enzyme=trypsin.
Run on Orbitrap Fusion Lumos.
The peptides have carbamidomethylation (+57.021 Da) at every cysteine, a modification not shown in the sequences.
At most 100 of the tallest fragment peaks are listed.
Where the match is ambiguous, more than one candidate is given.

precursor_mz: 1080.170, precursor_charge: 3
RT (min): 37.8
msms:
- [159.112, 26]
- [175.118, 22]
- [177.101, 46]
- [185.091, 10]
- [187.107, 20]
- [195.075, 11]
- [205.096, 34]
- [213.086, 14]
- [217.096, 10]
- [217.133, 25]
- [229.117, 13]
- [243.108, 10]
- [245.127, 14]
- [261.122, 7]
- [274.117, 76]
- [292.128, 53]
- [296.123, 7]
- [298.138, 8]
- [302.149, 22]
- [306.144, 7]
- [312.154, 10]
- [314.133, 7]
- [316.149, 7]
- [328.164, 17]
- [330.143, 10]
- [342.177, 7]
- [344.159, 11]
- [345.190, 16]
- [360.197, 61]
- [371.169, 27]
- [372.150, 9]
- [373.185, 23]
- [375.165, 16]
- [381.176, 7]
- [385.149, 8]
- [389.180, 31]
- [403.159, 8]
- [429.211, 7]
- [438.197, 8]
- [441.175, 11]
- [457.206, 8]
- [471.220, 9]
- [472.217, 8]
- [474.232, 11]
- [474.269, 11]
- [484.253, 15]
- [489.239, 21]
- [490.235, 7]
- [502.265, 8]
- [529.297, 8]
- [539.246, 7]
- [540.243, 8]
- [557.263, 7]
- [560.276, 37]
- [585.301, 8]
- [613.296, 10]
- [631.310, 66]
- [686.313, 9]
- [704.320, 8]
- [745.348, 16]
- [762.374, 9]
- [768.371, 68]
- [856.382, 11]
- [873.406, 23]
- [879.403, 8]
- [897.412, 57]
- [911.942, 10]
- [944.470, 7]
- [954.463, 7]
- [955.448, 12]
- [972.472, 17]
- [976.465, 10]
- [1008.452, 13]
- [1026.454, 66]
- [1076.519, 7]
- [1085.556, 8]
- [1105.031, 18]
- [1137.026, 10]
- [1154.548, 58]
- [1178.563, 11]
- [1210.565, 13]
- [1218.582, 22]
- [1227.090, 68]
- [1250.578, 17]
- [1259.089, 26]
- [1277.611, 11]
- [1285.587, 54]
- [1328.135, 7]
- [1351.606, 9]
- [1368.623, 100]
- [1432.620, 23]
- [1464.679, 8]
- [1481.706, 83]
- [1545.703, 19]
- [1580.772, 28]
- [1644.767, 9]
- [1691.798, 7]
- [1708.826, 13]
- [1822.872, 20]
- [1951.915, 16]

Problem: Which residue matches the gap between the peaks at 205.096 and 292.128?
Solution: The gap comes to 87.032. The residue that fits is serine (S), residue mass 87.032.

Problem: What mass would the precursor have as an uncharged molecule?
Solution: M = (m/z − 1.00728) × 3 = 3237.488 Da.

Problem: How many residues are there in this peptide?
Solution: Number of residues: 29.

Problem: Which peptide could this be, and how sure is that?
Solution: GFSVETTPFGSIENQVIM[Oxidation]MKEEHAAEGQR - fairly confident, 95%; or GFSVETTPFGSIENQVIMM[Oxidation]KEEHAAEGQR - doubtful, 5%
The site of the modification is ambiguous.

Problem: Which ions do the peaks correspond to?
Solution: 159.112 -> internal SV-CO; 175.118 -> y1; 177.101 -> a2; 187.107 -> internal SV; 205.096 -> b2; 217.133 -> internal PF-CO; 229.117 -> internal VE; 243.108 -> internal NQ; 245.127 -> internal PF; 274.117 -> b3-H2O; 292.128 -> b3; 298.138 -> internal SVE-H2O; 302.149 -> internal PFG; 316.149 -> internal SVE; 342.177 -> internal NQV; 360.197 -> y3; 371.169 -> internal MKE-H2O; 372.150 -> internal ENQ; 373.185 -> b4-H2O; 389.180 -> internal MKE; 471.220 -> internal ENQV; 472.217 -> y4-NH3; 489.239 -> y4; 502.265 -> internal PFGSI; 560.276 -> y5; 613.296 -> y6-H2O; 631.310 -> y6; 704.320 -> b7-H2O; 768.371 -> y7; 879.403 -> y8-H2O; 897.412 -> y8; 1026.454 -> y9; 1105.031 -> y20-CH4SO^2+; 1137.026 -> y20^2+; 1154.548 -> y10; 1178.563 -> y21-CH4SO^2+; 1210.565 -> y21^2+; 1227.090 -> y22-CH4SO^2+; 1250.578 -> y22-NH3^2+; 1259.089 -> y22^2+; 1285.587 -> y11; 1368.623 -> y12-CH4SO; 1432.620 -> y12; 1481.706 -> y13-CH4SO; 1545.703 -> y13; 1580.772 -> y14-CH4SO; 1644.767 -> y14; 1708.826 -> y15-CH4SO; 1822.872 -> y16-CH4SO; 1951.915 -> y17-CH4SO

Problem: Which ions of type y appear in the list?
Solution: y1, y3, y4, y5, y6, y7, y8, y9, y10, y11, y12, y13, y14, y20, y21 and y22.

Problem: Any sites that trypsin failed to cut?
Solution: No cut occurred after K20, so the count is 1.

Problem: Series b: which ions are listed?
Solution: b2 and b3.

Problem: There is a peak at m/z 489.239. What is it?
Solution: That peak, m/z 489.239, is y4: the last 4 residues (EGQR), charge 1+.